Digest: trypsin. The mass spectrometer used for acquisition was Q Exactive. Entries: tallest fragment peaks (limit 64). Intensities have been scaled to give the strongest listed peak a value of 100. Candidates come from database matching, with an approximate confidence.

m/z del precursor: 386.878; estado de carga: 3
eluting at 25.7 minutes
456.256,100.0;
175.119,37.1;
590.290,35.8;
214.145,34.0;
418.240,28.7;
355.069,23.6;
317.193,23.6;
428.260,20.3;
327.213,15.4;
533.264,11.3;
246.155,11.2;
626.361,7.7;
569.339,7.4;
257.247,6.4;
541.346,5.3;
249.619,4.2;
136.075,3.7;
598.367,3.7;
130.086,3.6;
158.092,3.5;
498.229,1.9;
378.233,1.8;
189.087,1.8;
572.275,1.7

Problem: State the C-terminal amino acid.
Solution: Residue: arginine (R).

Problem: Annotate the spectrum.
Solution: 175.119 y1 +R, 246.155 y2 +A, 317.193 y3 +A, 418.240 y4 +T, 533.264 y5 +D, 590.290 y6 +G, 327.213 b3 +RVA, 456.256 b4 +E, 569.339 b5 +L, 626.361 b6 +G, 158.092 y1-NH3, 572.275 y6-H2O, 428.260 a4, 541.346 a5, 598.367 a6

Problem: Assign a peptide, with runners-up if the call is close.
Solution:
- RVAELGDTAAR, confident

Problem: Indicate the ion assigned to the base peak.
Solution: It is b4 at m/z 456.256: the first 4 residues (RVAE), charge 1+.

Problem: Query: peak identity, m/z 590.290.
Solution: That peak, m/z 590.290, is y6: the last 6 residues (GDTAAR), charge 1+.

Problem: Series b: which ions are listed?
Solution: b3, b4, b5 and b6.